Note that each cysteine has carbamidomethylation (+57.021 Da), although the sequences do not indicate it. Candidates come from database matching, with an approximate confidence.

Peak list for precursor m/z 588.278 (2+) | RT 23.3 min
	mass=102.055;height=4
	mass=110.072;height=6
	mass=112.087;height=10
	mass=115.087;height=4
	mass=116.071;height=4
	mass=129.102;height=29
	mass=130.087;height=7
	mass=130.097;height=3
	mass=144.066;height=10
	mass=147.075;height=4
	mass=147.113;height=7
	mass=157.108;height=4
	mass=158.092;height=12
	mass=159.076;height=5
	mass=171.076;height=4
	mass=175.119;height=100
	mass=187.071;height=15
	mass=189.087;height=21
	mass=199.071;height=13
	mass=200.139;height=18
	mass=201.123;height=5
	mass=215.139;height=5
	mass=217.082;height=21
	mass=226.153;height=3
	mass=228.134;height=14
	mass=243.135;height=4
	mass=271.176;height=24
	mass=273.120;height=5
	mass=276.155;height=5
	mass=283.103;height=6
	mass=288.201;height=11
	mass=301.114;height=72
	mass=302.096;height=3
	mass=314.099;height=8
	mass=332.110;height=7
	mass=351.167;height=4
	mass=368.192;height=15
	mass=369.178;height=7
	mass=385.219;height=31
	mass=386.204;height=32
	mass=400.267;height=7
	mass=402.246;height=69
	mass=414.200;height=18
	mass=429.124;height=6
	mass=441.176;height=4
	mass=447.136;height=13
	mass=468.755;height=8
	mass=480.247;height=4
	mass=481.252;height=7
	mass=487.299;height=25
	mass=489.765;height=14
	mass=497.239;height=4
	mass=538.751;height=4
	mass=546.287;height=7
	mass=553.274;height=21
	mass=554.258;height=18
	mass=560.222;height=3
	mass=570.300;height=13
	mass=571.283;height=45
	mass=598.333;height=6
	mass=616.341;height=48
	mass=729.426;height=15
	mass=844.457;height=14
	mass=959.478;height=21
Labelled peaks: 175.119 (y1 +R), 400.267 (y3 +PK), 487.299 (y4 +S), 616.341 (y5 +E), 729.426 (y6 +I), 844.457 (y7 +D), 959.478 (y8 +D), 480.247 (y8^2), 217.082 (b2 +DT), 332.110 (b3 +D), 447.136 (b4 +D), 560.222 (b5 +I), 157.108 (y1-18), 158.092 (y1-17), 598.333 (y5-18), 199.071 (b2-18), 314.099 (b3-18), 429.124 (b4-18), 189.087 (a2), 102.055 (imm(E)), 112.087 (imm(R-17))
Potential peptides: {"DTDDIESPKR": "near certain"}
Modifications: none
Intensity explained: 38%
From protein: LIM and calponin homology domains-containing protein 1 (LIMCH1, Q9UPQ0)
Neutral mass: 1174.541 Da

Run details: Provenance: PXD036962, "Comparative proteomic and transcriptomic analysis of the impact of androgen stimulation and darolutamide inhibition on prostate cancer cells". Organism(s): Homo sapiens. Recorded for this sample: strain: VCaP; material: prostate cancer cell line. Digestion protease: trypsin. The peptide ions were fragmented by HCD; the mass spectrometer was Q Exactive Plus.